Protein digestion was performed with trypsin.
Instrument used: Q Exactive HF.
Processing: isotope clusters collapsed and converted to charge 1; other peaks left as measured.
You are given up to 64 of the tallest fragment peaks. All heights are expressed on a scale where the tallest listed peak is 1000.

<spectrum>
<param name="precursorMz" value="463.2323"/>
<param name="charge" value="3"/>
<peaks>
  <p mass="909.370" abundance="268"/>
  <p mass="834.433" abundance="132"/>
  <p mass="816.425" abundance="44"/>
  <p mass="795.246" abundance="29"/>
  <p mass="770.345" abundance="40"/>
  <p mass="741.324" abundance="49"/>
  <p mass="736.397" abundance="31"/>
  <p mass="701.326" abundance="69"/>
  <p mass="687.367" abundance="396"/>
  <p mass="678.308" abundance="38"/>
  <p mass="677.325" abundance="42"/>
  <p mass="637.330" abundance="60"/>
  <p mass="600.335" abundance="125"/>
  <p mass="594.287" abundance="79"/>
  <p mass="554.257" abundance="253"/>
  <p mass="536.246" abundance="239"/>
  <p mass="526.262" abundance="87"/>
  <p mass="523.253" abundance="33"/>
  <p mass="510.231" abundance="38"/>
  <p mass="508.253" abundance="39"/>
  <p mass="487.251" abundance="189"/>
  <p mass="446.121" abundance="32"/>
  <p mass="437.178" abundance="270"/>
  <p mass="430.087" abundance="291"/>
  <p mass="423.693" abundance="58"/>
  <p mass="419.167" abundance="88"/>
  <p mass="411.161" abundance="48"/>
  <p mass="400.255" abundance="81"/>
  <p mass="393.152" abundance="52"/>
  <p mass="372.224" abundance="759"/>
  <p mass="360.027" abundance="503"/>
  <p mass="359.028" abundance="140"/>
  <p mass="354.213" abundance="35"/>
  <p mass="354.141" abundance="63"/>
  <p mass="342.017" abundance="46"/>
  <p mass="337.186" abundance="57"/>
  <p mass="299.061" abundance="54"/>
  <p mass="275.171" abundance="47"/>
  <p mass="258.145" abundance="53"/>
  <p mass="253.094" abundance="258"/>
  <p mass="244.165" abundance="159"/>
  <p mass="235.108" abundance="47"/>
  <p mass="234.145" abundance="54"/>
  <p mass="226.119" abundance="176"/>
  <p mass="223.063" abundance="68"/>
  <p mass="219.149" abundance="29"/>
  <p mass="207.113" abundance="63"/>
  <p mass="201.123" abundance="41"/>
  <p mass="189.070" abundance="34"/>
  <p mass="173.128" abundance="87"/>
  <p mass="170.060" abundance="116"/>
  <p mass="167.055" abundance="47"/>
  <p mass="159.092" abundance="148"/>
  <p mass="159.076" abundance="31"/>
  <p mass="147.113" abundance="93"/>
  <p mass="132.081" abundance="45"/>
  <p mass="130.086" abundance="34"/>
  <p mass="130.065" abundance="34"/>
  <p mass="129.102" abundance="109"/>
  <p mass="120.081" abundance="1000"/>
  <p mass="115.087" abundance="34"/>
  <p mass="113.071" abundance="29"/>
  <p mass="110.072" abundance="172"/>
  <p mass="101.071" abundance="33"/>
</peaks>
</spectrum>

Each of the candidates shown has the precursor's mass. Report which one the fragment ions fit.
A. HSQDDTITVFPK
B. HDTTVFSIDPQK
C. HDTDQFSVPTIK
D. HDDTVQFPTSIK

Answer: B, HDTTVFSIDPQK. Matches (b and y ions) = 2 for A, 11 for B, 3 for C and 2 for D.

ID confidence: almost certain
Peak labels: 101.071 = immonium Q | 110.072 = immonium H | 120.081 = immonium F | 129.102 = y1-H2O | 130.086 = y1-NH3 | 147.113 = y1 | 173.128 = internal TV-CO | 201.123 = internal TV | 207.113 = internal FS-CO | 226.119 = internal PQ | 235.108 = internal FS | 253.094 = b2 | 258.145 = y2-NH3 | 275.171 = y2 | 354.141 = b3 | 354.213 = y3-H2O | 372.224 = y3 | 437.178 = b4-H2O | 487.251 = y4 | 526.262 = a5 | 536.246 = b5-H2O | 554.257 = b5 | 600.335 = y5 | 687.367 = y6 | 701.326 = b6 | 770.345 = b7-H2O | 816.425 = y7-H2O | 834.433 = y7